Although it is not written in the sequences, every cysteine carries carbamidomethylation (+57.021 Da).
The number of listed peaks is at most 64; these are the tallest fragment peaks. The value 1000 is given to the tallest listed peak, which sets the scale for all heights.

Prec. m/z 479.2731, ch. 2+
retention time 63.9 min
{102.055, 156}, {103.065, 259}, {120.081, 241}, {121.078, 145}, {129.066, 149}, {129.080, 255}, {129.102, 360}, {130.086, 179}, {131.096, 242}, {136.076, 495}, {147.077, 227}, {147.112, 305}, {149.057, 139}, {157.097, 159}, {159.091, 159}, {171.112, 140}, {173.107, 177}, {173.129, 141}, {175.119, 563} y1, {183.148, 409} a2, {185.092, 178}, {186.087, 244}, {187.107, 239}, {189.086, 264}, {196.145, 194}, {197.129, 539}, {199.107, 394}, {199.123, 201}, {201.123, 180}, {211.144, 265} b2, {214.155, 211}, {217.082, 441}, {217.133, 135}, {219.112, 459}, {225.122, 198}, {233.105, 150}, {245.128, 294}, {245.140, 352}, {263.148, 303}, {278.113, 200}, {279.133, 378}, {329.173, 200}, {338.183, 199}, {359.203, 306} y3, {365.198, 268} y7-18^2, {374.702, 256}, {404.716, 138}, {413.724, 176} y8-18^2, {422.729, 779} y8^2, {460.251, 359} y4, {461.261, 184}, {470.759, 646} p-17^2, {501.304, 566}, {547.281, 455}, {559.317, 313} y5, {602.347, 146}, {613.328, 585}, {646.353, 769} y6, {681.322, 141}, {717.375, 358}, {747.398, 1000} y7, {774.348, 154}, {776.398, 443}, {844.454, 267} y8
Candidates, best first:
  LPTSVTPSR	very strong
Monoisotopic mass: 956.5291 Da
Explained intensity: 31%
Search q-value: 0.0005
Protein's organism: Physcomitrium patens
Order taken from the database: P7-S8

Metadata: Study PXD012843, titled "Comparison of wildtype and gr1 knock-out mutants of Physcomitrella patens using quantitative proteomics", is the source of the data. Sample source (organism): Physcomitrium patens. The sample: material: protonema; treatment: high light; time: 1 h; mixed genotypes: wild type background (plastid roGFP2 sensor line) and gr1 knockout. Peptides were generated by digestion with trypsin. Fragmentation: HCD; instrument: Q Exactive.